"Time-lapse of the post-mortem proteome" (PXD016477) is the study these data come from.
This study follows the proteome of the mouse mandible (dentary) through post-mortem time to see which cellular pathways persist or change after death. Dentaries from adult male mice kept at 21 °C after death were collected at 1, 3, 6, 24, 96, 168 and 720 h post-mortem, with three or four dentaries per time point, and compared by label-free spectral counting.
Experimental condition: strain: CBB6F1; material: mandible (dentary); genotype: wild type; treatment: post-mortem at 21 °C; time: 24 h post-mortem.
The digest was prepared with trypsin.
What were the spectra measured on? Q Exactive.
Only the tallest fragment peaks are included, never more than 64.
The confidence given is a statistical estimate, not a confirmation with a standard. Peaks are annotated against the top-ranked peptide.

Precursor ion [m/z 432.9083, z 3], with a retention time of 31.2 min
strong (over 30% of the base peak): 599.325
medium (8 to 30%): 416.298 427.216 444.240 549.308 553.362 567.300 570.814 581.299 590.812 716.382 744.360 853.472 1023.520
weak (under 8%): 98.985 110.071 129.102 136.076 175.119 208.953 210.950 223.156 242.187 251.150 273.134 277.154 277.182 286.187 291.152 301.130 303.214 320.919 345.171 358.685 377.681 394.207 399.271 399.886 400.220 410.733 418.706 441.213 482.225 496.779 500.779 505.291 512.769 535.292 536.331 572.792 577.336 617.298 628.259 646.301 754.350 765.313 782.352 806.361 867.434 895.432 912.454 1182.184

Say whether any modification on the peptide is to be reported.
The answer is no.

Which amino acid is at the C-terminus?
Arginine (R).

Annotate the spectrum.
175.119: y1; 303.214: y2; 416.298: y3; 553.362: y4; 277.182: y4++; 853.472: y6; 505.291: y7++; 570.814: y8++; 599.325: y9++; 399.886: y9+++; 444.240: b4; 581.299: b5; 291.152: b5++; 744.360: b6; 441.213: b7++; 286.187: y2-NH3; 399.271: y3-NH3; 536.331: y4-NH3; 496.779: y7-NH3++; 590.812: y9-NH3++; 427.216: b4-NH3; 129.102: a2; 223.156: int(HL-CO); 242.187: int(LK); 251.150: int(HL); 273.134: int(HY-CO); 301.130: int(HY); 345.171: int(GMR); 110.071: imm(H); 136.076: imm(Y); 400.220: y9+++ iso1

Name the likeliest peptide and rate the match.
VGMRHYHLKR
Estimated confidence: 99%